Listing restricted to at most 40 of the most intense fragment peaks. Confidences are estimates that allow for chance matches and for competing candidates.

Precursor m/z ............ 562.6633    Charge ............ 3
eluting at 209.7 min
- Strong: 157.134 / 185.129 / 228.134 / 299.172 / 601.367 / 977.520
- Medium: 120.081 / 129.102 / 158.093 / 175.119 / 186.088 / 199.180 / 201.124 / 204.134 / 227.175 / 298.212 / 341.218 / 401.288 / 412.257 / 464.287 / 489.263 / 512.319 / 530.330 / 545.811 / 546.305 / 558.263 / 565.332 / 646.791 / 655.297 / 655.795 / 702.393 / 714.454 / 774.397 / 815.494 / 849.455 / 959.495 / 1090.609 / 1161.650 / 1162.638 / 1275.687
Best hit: IAILNALGAFHTFLGK
Posterior probability: 99%
PTMs: none
Formula: C81H128N20O19
Theoretical neutral mass: 1684.9665 Da
Precursor mass error: +1.0 ppm
Matched intensity: 71%
Cleavages seen: 11 of 15
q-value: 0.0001
Observed mass: 1684.968 Da
Residues whose order the peaks leave open: I1-A2, G8-A9, F13-L14, G15-K16
Peak identities:
| m/z | ion |
|---|---|
| 120.08 | imm F |
| 129.10 | y1-H2O |
| 157.13 | a2 |
| 158.09 | NA-CO internal |
| 185.13 | b2 |
| 186.09 | NA internal |
| 199.18 | IL-CO internal |
| 204.13 | y2 |
| 227.18 | IL internal |
| 228.13 | LN internal |
| 298.21 | b3 |
| 299.17 | LNA internal |
| 341.22 | ILN internal |
| 412.26 | AILN internal |
| 464.29 | y4 |
| 489.26 | y9++ |
| 545.81 | y10++ |
| 565.33 | y5 |
| 702.39 | y6 |
| 849.46 | y7 |
| 959.50 | y9-H2O |
| 977.52 | y9 |
| 1090.61 | y10 |
| 1161.65 | y11 |
| 1275.69 | y12 |

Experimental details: Enzymatic digestion was performed using trypsin. The instrument in this experiment was Q Exactive.